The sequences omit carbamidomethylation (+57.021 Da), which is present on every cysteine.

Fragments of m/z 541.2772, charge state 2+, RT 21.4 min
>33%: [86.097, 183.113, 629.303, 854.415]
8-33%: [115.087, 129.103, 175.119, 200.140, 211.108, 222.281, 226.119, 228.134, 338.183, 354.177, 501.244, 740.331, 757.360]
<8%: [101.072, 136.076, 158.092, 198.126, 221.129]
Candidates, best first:
* LNPQQYYR [secure, 99%]
PTMs: none
Theoretical neutral mass: 1080.5352 Da
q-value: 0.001
From protein: GTP pyrophosphokinase (relA, O54408)
Protein's organism: Bacillus subtilis
Cleavage: one end was not made by the enzyme
Order not shown by the fragments: L1-N2
Identified fragments:
86.097 → immonium L/I
854.415 → y6
629.303 → y4
226.119 → int(PQ)
757.360 → y5
175.119 → y1
211.108 → b2-NH3
501.244 → y3
228.134 → b2
338.183 → y2
200.140 → a2
740.331 → y5-NH3
354.177 → int(PQQ)
136.076 → immonium Y
158.092 → y1-NH3
101.072 → immonium Q

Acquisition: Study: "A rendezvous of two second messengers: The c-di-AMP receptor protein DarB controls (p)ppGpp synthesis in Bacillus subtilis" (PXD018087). The sample comes from Bacillus subtilis subsp. subtilis str. 168. Experimental condition: strain: 168; material: affinity pull-down eluate; extract: SDS-PAGE gel band, in-gel trypsin digest. Enzyme: trypsin. MS/MS fragmentation: HCD.